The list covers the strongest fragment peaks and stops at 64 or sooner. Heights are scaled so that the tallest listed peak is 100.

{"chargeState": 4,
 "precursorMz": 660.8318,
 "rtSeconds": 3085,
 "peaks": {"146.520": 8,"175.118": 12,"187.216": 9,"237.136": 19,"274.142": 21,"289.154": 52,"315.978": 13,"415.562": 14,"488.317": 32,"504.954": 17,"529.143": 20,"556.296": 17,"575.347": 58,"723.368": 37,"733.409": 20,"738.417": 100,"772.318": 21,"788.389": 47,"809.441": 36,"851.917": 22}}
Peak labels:
  738.417 y6
  575.347 y5
  723.368 b12(2+)
  809.441 y7
  488.317 y4
  851.917 b14(2+)
  237.136 b2
  175.118 y1
Assignment: VHNEMETQIHLIEQEAYSSILR (good)
Mods: none; Formula: C114H182N32O38S; Theoretical neutral mass: 2639.3014 Da; Error: -1.2 ppm; Explained intensity: 55%; Cleavages seen: 8 of 21; Protein: Protein EMSY-LIKE 3 (EML3, F4K2F0); Taxon: Arabidopsis thaliana; Neutral mass: 2639.298 Da; Stretches of unproven order: V1-H2, N3-I12, E13-Q14, S19-L21

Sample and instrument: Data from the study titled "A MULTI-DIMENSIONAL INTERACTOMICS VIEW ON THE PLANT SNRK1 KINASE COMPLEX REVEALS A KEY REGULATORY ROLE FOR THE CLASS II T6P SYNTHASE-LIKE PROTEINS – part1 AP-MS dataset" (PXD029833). Taxon: Arabidopsis thaliana. Proteolysis was carried out with trypsin.